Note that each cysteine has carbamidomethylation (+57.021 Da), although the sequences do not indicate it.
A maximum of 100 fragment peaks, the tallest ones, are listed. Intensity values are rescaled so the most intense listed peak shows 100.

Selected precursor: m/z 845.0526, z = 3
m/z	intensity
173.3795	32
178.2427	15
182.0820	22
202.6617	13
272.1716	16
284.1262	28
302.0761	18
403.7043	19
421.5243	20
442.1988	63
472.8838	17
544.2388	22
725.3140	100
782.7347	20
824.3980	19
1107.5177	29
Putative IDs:
* AIMDAASGGYGLIDGTDTVPADPYY [possible, 60%]
* other [possible, 40%]
Assignments:
mz,ion
725.3140,y(6)
442.1988,y(3)
1107.5177,b(12)
284.1262,internal-PAD
544.2388,internal-PADPY
182.0820,y(1)

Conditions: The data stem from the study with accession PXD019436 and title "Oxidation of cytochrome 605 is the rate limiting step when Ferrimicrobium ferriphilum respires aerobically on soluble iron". The material is from Ferrimicrobium acidiphilum DSM 19497. Sample details: strain: DSM 19497; material: cells. The digestion used trypsin. For these measurements the instrument was Orbitrap Fusion and fragmentation was done by HCD.